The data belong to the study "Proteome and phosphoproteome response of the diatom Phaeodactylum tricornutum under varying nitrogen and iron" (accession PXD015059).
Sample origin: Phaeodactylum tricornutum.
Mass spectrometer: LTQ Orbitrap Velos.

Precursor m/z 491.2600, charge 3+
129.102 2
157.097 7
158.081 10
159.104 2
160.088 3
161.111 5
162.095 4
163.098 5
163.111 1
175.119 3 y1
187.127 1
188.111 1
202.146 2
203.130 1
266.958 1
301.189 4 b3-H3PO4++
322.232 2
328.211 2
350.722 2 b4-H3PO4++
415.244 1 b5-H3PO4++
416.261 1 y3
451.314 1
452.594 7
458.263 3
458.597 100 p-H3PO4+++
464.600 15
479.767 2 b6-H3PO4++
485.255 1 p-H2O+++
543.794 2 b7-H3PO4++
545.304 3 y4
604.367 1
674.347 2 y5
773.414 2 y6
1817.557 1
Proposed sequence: (itraq8)-RAS(ph)VEEQLR 99%
PTMs: an iTRAQ 8-plex tag on the N-terminus and phosphorylation on S3; Intensity explained: 61%; Bond coverage: 5 of 8; Order not shown by the fragments: R1-S3, Q7-L8